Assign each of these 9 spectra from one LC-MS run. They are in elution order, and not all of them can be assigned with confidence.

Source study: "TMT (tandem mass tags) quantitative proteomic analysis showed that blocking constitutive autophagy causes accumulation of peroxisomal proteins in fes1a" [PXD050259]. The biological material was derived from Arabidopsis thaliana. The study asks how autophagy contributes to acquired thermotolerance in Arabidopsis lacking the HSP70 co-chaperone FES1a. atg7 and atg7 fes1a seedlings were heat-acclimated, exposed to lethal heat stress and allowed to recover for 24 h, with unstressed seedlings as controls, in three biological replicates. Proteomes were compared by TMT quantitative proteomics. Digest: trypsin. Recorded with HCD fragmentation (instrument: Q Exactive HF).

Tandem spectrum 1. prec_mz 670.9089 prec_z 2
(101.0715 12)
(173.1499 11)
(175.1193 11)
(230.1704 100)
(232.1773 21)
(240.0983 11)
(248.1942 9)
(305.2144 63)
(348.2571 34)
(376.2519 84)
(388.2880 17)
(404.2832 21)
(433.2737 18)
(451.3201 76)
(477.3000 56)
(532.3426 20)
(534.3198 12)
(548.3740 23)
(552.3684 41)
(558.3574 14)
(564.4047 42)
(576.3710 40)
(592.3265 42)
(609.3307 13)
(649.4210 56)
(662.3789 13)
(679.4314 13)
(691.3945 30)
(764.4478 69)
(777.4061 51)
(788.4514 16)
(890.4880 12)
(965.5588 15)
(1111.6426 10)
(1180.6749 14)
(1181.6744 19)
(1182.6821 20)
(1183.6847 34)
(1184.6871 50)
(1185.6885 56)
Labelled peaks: 451.3201 -> y1 +K[TMTpro], 564.4047 -> y2 +L, 679.4314 -> y3 +D, 965.5588 -> y6 +GTQ, 376.2519 -> b1 +[TMTpro]-A, 433.2737 -> b2 +G, 534.3198 -> b3 +T, 662.3789 -> b4 +Q, 777.4061 -> b5 +D, 890.4880 -> b6 +L, 348.2571 -> a1, 101.0715 -> Q immonium, 305.2144 -> tag ion
Likeliest peptide: [TMTpro]-AGTQDLK[TMTpro] (0.99)
Calculated mass: 1339.7957 Da
Share of listed intensity explained: 35%
Backbone bonds with an ion: 6 of 6
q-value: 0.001

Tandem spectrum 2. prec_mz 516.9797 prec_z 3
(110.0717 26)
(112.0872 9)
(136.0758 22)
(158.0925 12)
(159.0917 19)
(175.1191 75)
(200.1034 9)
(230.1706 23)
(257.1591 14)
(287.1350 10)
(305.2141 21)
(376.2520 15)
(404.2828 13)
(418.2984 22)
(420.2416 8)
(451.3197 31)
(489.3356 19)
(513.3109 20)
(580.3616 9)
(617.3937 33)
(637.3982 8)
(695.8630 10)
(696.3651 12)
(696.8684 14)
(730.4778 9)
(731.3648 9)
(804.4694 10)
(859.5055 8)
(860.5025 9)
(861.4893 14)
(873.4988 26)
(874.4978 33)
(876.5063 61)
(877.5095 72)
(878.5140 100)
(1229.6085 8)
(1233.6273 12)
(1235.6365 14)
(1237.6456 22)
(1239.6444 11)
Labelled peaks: 451.3197 -> y1 +K[TMTpro], 580.3616 -> y2 +E, 376.2520 -> b1 +[TMTpro]-A, 513.3109 -> b2 +H, 257.1591 -> b2++, 110.0717 -> H immonium, 305.2141 -> tag ion
Likeliest peptide: [TMTpro]-AHIETLEK[TMTpro] (0.90)
Calculated mass: 1547.9168 Da
Share of listed intensity explained: 16%
Backbone bonds with an ion: 4 of 7
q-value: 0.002

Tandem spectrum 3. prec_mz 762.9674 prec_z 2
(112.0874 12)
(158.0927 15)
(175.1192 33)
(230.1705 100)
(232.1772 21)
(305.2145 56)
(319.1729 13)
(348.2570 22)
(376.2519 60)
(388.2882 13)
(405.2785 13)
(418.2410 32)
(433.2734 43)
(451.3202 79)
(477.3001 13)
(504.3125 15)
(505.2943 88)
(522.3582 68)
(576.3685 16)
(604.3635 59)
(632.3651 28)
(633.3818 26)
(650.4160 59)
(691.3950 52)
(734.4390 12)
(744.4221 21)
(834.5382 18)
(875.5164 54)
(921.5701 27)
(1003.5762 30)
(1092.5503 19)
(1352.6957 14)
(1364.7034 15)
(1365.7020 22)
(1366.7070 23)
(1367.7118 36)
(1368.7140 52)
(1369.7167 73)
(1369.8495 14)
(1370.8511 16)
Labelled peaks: 451.3202 -> y1 +K[TMTpro], 522.3582 -> y2 +A, 650.4160 -> y3 +Q, 834.5382 -> y5 +AI, 921.5701 -> y6 +S, 376.2519 -> b1 +[TMTpro]-A, 505.2943 -> b2 +E, 604.3635 -> b3 +V, 691.3950 -> b4 +S, 875.5164 -> b6 +AI, 1003.5762 -> b7 +Q, 744.4221 -> b5-H2O, 348.2570 -> a1, 477.3001 -> a2, 576.3685 -> a3, 305.2145 -> tag ion
Likeliest peptide: [TMTpro]-AEVSAIQAK[TMTpro] (0.99)
Calculated mass: 1523.9168 Da
Share of listed intensity explained: 52%
Backbone bonds with an ion: 7 of 8
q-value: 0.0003
From protein: Chaperone protein ClpC1, chloroplastic (CLPC1, Q9FI56)

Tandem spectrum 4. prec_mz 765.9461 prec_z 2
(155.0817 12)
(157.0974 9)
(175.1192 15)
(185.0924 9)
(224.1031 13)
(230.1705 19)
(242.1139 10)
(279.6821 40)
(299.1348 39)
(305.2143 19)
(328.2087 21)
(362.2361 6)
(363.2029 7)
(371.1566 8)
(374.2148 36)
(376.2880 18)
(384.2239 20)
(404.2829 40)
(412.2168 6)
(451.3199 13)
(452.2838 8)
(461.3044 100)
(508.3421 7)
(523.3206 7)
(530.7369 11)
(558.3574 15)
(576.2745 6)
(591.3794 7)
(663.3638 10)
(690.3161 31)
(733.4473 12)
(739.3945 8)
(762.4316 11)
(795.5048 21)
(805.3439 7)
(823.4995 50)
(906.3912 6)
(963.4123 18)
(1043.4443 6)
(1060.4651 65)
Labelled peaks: 451.3199 -> y1 +K[TMTpro], 362.2361 -> b1 +[TMTpro]-G, 739.3945 -> b4 +YVD, 305.2143 -> tag ion
Likeliest peptide: [TMTpro]-GYVDNLNK[TMTpro] (0.65); else [TMTpro]-GDSVVLM[Oxidation]GK[TMTpro] with an M+1 precursor (0.10)
The fragments do not clearly separate these candidates.

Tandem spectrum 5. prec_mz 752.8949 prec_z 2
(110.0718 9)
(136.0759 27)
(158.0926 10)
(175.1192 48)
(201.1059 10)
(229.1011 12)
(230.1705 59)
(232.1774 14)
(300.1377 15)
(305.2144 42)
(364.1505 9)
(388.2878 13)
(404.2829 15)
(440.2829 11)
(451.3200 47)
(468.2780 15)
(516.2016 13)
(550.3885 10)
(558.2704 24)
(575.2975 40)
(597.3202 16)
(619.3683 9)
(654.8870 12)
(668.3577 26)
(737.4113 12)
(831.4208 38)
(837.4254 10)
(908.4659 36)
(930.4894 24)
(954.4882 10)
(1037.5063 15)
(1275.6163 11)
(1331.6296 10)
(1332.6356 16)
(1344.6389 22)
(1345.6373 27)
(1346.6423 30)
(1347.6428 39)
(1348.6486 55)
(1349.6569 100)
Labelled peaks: 175.1192 -> y1 +R, 575.2975 -> y5, 837.4254 -> y7 +YV, 908.4659 -> y8 +A, 1037.5063 -> y9 +E, 468.2780 -> b1 +[TMTpro]-Y, 597.3202 -> b2 +E, 668.3577 -> b3 +A, 831.4208 -> b4 +Y, 930.4894 -> b5 +V, 158.0926 -> y1-NH3, 558.2704 -> y5-NH3, 440.2829 -> a1, 300.1377 -> internal-PMA, 364.1505 -> internal-EAY, 136.0759 -> Y immonium, 305.2144 -> tag ion
Likeliest peptide: [TMTpro]-YEAYVPMATR (0.99)
Calculated mass: 1503.7716 Da
Share of listed intensity explained: 42%
Backbone bonds with an ion: 6 of 9
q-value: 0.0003

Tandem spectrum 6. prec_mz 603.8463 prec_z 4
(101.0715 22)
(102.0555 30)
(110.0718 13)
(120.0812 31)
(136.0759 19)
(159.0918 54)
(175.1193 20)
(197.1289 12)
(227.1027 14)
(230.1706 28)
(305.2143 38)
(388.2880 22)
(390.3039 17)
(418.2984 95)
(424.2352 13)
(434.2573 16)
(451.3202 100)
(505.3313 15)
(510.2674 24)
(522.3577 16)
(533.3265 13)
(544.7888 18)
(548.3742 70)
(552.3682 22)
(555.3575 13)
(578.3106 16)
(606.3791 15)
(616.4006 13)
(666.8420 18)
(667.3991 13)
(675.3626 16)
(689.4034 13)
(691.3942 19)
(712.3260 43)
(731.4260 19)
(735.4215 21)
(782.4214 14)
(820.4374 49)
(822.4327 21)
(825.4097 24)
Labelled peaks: 451.3202 -> y1 +K[TMTpro], 689.4034 -> y10++, 418.2984 -> b1 +[TMTpro]-L, 606.3791 -> b3 +TS, 735.4215 -> b4 +E, 390.3039 -> a1, 101.0715 -> Q immonium, 102.0555 -> E immonium, 305.2143 -> tag ion
Likeliest peptide: [TMTpro]-LTSETQAAADAELISRK[TMTpro] (0.90)
Calculated mass: 2411.3517 Da
Share of listed intensity explained: 33%
Backbone bonds with an ion: 5 of 16
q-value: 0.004

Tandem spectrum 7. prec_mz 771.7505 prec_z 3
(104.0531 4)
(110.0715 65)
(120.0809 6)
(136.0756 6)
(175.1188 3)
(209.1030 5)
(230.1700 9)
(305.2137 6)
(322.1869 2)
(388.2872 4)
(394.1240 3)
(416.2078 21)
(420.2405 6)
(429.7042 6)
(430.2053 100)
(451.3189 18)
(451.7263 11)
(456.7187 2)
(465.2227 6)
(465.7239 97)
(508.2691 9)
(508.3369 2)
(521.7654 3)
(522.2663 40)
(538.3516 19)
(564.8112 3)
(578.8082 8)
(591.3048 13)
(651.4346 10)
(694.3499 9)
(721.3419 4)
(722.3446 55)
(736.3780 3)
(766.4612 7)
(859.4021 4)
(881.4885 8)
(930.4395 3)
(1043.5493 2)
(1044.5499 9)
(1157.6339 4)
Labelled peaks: 451.3189 -> y1 +K[TMTpro], 538.3516 -> y2 +S, 651.4346 -> y3 +L, 766.4612 -> y4 +D, 881.4885 -> y5 +D, 1044.5499 -> y6 +Y, 1157.6339 -> y7 +I, 420.2405 -> b1 +[TMTpro]-D, 591.3048 -> b3 +NG, 722.3446 -> b4 +M, 859.4021 -> b5 +H, 430.2053 -> b5++, 930.4395 -> b6 +A, 465.7239 -> b6++, 522.2663 -> b7++ +L, 578.8082 -> b8++ +I, 456.7187 -> b6-H2O++, 694.3499 -> a4, 209.1030 -> internal-HA, 322.1869 -> internal-HAL, 394.1240 -> internal-YDD, 104.0531 -> M immonium, 110.0715 -> H immonium, 136.0756 -> Y immonium, 305.2137 -> tag ion
Likeliest peptide: [TMTpro]-DNGMHALIIYDDLSK[TMTpro] (0.99)
Calculated mass: 2312.2332 Da
Share of listed intensity explained: 85%
Backbone bonds with an ion: 13 of 14
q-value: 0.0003

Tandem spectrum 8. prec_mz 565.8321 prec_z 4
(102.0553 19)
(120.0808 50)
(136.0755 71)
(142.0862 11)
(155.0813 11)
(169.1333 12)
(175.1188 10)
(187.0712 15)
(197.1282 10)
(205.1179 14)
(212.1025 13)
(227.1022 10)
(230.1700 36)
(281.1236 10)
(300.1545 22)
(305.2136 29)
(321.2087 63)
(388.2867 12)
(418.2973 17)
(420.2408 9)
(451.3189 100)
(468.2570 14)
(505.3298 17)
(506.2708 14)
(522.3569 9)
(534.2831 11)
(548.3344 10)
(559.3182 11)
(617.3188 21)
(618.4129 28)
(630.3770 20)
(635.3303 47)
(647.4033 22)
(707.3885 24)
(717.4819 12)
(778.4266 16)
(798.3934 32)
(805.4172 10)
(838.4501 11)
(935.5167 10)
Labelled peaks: 451.3189 -> y1 +K[TMTpro], 522.3569 -> y2 +A, 418.2973 -> b1 +[TMTpro]-L, 505.3298 -> b2 +S, 618.4129 -> b3 +L, 717.4819 -> b4 +V, 300.1545 -> internal-LGE, 102.0553 -> E immonium, 305.2136 -> tag ion
Likeliest peptide: [TMTpro]-LSLVEGEPVLGENPAK[TMTpro] (0.90)
Calculated mass: 2259.2971 Da
Share of listed intensity explained: 29%
Backbone bonds with an ion: 6 of 15
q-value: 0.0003

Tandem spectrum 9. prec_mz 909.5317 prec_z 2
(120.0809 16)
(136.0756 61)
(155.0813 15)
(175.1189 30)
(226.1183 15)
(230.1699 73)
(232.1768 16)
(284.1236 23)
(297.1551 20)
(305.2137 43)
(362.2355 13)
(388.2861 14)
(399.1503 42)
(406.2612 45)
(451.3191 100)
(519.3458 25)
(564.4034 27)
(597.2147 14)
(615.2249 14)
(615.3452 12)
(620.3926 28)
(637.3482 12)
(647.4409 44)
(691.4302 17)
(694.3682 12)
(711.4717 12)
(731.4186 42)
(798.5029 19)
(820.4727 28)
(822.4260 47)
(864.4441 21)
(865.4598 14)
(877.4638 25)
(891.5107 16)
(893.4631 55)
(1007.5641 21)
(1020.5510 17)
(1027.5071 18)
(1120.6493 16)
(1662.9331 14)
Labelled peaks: 451.3191 -> y1 +K[TMTpro], 564.4034 -> y2 +L, 711.4717 -> y3 +F, 798.5029 -> y4 +S, 406.2612 -> b1 +[TMTpro]-T, 519.3458 -> b2 +L, 620.3926 -> b3 +T, 691.4302 -> b4 +A, 820.4727 -> b5 +E, 891.5107 -> b6 +A, 1020.5510 -> b7 +E, 120.0809 -> F immonium, 305.2137 -> tag ion
Likeliest peptide: [TMTpro]-TLTAEAESFLK[TMTpro] (0.99)
Calculated mass: 1817.0432 Da
Share of listed intensity explained: 36%
Backbone bonds with an ion: 10 of 10
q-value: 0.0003
From protein: ATP synthase subunit alpha, chloroplastic (atpA, P56757)